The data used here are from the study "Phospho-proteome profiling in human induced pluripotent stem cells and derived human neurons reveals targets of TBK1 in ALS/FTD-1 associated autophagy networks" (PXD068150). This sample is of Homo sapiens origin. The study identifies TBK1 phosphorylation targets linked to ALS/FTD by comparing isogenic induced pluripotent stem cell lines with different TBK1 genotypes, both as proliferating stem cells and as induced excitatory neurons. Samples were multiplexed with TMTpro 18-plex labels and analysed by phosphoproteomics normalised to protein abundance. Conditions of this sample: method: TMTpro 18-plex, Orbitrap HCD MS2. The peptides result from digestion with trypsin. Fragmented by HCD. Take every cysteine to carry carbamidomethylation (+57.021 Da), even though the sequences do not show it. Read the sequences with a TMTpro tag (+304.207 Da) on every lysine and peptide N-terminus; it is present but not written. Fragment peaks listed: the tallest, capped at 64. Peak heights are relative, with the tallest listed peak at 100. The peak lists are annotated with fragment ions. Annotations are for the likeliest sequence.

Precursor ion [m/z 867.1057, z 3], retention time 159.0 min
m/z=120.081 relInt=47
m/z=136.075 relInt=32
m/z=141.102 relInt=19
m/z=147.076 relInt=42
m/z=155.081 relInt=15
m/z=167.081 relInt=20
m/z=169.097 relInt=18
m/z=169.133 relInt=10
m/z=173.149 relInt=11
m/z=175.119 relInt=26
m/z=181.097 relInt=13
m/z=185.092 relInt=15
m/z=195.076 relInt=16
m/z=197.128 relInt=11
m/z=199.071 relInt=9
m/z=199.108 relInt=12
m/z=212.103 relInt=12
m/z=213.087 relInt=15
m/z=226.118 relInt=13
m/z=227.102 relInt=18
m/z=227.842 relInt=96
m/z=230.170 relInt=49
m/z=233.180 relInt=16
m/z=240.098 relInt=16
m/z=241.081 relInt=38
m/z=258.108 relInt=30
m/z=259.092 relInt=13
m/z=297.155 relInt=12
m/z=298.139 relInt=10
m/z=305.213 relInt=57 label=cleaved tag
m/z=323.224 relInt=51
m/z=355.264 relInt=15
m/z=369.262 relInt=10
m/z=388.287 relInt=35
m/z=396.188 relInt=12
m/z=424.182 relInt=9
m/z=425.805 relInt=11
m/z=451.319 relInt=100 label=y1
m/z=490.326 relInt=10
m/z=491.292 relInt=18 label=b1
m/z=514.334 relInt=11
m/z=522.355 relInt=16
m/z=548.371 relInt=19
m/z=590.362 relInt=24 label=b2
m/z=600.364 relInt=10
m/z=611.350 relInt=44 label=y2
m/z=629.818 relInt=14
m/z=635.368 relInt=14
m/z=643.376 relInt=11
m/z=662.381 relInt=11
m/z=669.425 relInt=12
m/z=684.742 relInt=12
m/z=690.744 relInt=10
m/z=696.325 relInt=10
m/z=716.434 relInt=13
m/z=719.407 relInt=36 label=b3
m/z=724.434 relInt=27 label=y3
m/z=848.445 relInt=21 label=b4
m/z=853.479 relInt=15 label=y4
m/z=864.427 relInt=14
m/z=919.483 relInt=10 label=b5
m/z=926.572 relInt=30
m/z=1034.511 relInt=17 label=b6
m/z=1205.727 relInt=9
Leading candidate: WVEEADNNENLQEICK
Reliability: near certain, 99%
Modified residues: only the fixed ones; Chemical formula: C99[13C]14H177N25[15N]4O38S; Precursor error: +2.8 ppm; Share of listed intensity explained: 27%; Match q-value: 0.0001; Neutral mass: 2598.295 Da; Order taken from the database: N7-Q12